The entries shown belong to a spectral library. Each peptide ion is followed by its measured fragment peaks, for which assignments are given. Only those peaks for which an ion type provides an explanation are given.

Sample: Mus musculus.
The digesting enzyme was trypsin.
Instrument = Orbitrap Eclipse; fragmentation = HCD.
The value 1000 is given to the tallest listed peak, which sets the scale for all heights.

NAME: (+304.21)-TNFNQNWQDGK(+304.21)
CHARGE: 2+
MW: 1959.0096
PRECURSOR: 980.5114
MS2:
305.2148|214 tag ion
378.2680|135 a1
406.2625|266 b1
451.3203|240 y1
508.3415|1000 y2
520.3054|181 b2
623.3685|464 y3
639.3820|215 a3
667.3738|143 b3
751.4294|276 y4
781.4165|628 b4
909.4734|459 b5
937.5053|417 y5
971.9964|214 precursor-17^2+
1023.5151|280 b6
1051.5465|286 y6
1181.6042|203 a7
1209.6012|264 b7
1337.6582|234 b8
1452.6783|364 b9
1554.7764|129 y10
END
Match probability: 99%

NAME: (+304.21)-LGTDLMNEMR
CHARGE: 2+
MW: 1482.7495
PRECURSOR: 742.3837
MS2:
158.0925|62 y1-17
175.1192|216 y1
244.0931|54 internal-NE
289.1334|79 y2-17
305.2148|119 tag ion
306.1599|399 y2
390.3041|122 a1
418.2991|207 b1
475.3204|80 b2
532.2190|94 y4-17
549.2456|55 y4
680.2865|56 y5
691.3953|435 b4
733.3781|51 precursor-18^2+
793.3702|1000 y6
804.4795|255 b5
908.3972|86 y7
935.5202|105 b6
1049.5626|93 b7
1066.4667|343 y9
1178.6057|129 b8
END
Match probability: 99%

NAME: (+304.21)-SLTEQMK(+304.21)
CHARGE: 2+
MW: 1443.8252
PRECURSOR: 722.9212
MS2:
305.2148|434 tag ion
364.2518|153 a1
392.2469|757 b1
451.3203|653 y1
477.3362|185 a2
505.3310|451 b2
582.3610|546 y2
606.3787|422 b3
693.3926|182 y3-17
707.4257|182 a4
710.4198|455 y3
717.4107|111 b4-18
735.4218|778 b4
835.4853|211 a5
839.4624|295 y4
863.4798|1000 b5
940.5096|402 y5
994.5203|465 b6
1053.5941|268 y6
END
Match probability: 99%